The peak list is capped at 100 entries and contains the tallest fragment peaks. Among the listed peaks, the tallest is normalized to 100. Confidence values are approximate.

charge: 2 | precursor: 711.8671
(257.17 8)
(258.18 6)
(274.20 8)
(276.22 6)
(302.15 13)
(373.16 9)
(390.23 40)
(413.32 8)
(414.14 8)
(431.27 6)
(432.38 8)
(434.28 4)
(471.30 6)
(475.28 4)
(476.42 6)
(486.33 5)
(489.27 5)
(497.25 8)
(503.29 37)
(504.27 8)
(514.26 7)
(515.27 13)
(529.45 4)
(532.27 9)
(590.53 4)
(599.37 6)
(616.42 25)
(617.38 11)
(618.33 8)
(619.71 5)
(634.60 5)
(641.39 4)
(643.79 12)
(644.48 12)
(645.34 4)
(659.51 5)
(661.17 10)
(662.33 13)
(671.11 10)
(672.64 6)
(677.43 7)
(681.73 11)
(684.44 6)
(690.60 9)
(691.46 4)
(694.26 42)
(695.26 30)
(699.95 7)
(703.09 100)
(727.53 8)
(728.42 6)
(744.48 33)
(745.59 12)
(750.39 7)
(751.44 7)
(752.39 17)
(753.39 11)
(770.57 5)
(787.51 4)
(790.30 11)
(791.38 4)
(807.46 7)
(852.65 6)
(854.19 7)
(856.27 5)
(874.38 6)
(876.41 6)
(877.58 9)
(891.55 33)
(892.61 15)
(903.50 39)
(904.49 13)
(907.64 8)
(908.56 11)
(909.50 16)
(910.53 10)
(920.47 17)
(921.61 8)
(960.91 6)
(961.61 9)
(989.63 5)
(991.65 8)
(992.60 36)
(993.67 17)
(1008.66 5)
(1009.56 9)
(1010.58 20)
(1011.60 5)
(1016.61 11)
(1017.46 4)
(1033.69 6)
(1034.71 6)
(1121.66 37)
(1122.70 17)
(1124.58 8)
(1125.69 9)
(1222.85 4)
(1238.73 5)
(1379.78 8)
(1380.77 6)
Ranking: {"[Delta:H(2)C(2)]-QFETFQILNEK": 0.80}
Interpreted peaks:
ion	m/z
a2+	274.20
y2+	276.22
b2+	302.15
y3-NH3+ or y6++	373.16
y3+	390.23
b3-H2O+	413.32
b3-NH3+	414.14
b3+	431.27
y4-NH3+	486.33
y4+	503.29
b4-H2O+	514.26
b4-NH3+	515.27
b4+	532.27
y5-NH3+	599.37
y5+	616.42
y5+ 13C	617.38
b5-NH3+	662.33
prec-H2O++	703.09
y6-NH3+	727.53
y6+	744.48
y6+ 13C	745.59
b6-NH3+	790.30
b6-NH3+ 13C	791.38
b6+	807.46
y7+	891.55
y7+ 13C	892.61
b7-NH3+	903.50
b7-NH3+ 13C	904.49
b7+	920.47
b7+ 13C	921.61
y8+	992.60
y8+ 13C	993.67
b8-NH3+	1016.61
b8-NH3+ 13C	1017.46
b8+	1033.69
y9+	1121.66
y9+ 13C	1122.70

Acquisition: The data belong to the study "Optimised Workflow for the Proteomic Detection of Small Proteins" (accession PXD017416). The sample derives from Bacillus subtilis subsp. subtilis str. 168. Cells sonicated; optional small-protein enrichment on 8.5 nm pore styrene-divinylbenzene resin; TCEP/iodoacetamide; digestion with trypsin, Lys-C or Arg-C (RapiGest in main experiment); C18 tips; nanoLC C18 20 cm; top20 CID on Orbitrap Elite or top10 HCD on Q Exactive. Recorded for this sample: strain: 168 trp+; material: cells; extract: trypsin digest; method: LTQ Orbitrap Elite, CID. Digest: trypsin. Fragmented by CID. Expect fragment mass errors of up to 0.5 m/z.